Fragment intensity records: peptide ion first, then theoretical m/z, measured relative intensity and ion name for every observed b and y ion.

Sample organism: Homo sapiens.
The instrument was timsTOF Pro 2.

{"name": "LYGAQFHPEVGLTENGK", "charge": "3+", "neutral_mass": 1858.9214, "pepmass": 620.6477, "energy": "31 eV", "ions": [[277.155, 25, "b2"], [318.177, 32, "y3"], [334.176, 14, "b3"], [405.213, 22, "b4"], [447.220, 18, "y4"], [522.251, 24, "b9^2+"], [522.272, 31, "y10^2+"], [548.267, 21, "y5"], [590.801, 23, "y11^2+"], [661.352, 54, "y6"], [664.336, 25, "y12^2+"], [718.373, 24, "y7"], [728.365, 37, "y13^2+"], [763.884, 18, "y14^2+"], [792.394, 100, "y15^2+"], [817.441, 11, "y8"], [873.926, 37, "y16^2+"], [946.484, 2, "y9"], [1043.495, 17, "b9"], [1043.537, 25, "y10"], [1180.596, 15, "y11"], [1327.664, 22, "y12"]]}

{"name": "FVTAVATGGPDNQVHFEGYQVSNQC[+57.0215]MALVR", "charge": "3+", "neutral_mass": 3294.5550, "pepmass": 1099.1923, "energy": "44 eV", "ions": [[348.192, 21, "b3"], [419.229, 73, "b4"], [518.297, 40, "b5"], [589.334, 51, "b6"], [589.349, 62, "y5"], [690.382, 42, "b7"], [747.404, 42, "b8"], [749.380, 65, "y6"], [763.366, 100, "y13^2+"], [804.425, 37, "b9"], [877.438, 25, "y7"], [914.437, 72, "b18^2+"], [969.951, 76, "y16^2+"], [995.968, 73, "b19^2+"], [1016.505, 6, "b11"], [1019.485, 8, "y17^2+"], [1059.998, 56, "b20^2+"], [1078.513, 15, "y9"], [1109.532, 73, "b21^2+"], [1140.536, 65, "y19^2+"], [1246.576, 46, "y21^2+"], [1275.087, 89, "y22^2+"], [1303.597, 50, "y23^2+"], [1354.114, 62, "b25^2+"], [1354.121, 48, "y24^2+"], [1389.640, 41, "y25^2+"], [1439.174, 34, "y26^2+"], [1525.216, 54, "y28^2+"], [1525.725, 31, "y13"]]}

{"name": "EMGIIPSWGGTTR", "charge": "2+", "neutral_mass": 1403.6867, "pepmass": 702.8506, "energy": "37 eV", "ions": [[261.090, 29, "b2"], [318.112, 21, "b3"], [431.196, 67, "b4"], [491.257, 24, "y5"], [544.280, 41, "b5"], [677.337, 31, "y6"], [764.369, 32, "y7"], [861.421, 100, "y8"], [914.444, 15, "b8"], [974.505, 24, "y9"], [1028.487, 9, "b10"], [1144.611, 20, "y11"]]}

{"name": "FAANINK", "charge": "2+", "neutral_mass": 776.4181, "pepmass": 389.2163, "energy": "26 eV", "ions": [[261.156, 51, "y2"], [374.240, 33, "y3"], [404.193, 45, "b4"], [488.283, 38, "y4"], [559.320, 85, "y5"], [630.357, 100, "y6"]]}

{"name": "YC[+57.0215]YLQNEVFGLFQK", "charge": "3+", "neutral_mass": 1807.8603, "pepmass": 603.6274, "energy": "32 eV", "ions": [[275.171, 31, "y2"], [324.101, 24, "b2"], [422.240, 18, "y3"], [487.165, 73, "b3"], [535.324, 15, "y4"], [592.345, 40, "y5"], [600.249, 39, "b4"], [728.307, 27, "b5"], [739.414, 100, "y6"], [838.482, 37, "y7"], [842.350, 44, "b6"], [967.525, 14, "y8"], [971.393, 28, "b7"], [1081.568, 7, "y9"]]}

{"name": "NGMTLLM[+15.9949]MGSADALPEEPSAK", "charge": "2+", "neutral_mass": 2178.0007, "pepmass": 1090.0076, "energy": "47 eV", "ions": [[402.235, 42, "y4"], [757.373, 100, "y7"], [870.457, 38, "y8"], [908.404, 25, "b8"], [1123.495, 6, "b11"], [1214.590, 45, "y12"], [1238.521, 40, "b12"]]}

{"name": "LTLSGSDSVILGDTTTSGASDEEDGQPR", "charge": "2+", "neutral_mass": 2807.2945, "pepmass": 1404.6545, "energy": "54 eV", "ions": [[457.252, 96, "y4"], [572.279, 46, "y5"], [674.336, 86, "b7"], [761.368, 71, "b8"], [1032.423, 98, "y9"], [1160.481, 66, "y11"], [1348.561, 100, "y13"]]}

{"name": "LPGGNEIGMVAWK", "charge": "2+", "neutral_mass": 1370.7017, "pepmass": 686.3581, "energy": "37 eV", "ions": [[325.187, 37, "b4"], [333.192, 68, "y2"], [404.229, 47, "y3"], [439.230, 30, "b5"], [503.298, 23, "y4"], [568.273, 100, "b6"], [634.338, 45, "y5"], [681.357, 34, "b7"], [691.360, 87, "y6"], [738.378, 43, "b8"], [804.444, 47, "y7"], [869.419, 76, "b9"], [933.486, 31, "y8"], [968.487, 48, "b10"], [1039.524, 63, "b11"], [1047.529, 13, "y9"], [1104.551, 37, "y10"], [1161.572, 90, "y11"], [1225.603, 11, "b12"], [1258.625, 33, "y12"]]}